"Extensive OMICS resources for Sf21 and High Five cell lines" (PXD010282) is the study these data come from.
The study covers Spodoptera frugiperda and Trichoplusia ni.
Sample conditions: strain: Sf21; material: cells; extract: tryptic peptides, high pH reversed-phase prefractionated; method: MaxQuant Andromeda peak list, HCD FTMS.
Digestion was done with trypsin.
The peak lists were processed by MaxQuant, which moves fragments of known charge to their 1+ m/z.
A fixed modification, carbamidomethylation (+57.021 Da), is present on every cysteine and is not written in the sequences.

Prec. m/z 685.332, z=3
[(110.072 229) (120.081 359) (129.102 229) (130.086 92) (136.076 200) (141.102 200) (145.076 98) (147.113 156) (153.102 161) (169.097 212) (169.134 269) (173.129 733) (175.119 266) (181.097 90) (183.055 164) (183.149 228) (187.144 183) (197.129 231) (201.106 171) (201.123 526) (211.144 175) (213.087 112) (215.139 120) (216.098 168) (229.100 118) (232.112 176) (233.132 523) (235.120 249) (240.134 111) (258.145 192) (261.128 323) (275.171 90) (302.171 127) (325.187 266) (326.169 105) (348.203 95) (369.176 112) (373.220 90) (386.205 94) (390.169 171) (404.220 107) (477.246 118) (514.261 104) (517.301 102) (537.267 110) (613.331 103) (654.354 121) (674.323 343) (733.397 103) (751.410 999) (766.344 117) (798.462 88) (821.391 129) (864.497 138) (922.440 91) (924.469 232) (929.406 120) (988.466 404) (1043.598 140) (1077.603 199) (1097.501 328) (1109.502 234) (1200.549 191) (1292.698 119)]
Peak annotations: 173.129 a2; 201.123 b2; 988.466 y8; 120.081 imm. F; 325.187 int PIN; 924.469 y8-CH4SO; 110.072 imm. H; 129.102 y1-H2O; 1200.549 y10; 147.113 y1; 302.171 b3; 537.267 int PINPD; 130.086 y1-NH3
Suggested sequence: SLTPMPINPDPAQFNM[+15.9949]HK (90%)
Modifications: oxidation on M16
Elemental formula: C90H140N24O27S2
Theoretical neutral mass: 2052.9761 Da
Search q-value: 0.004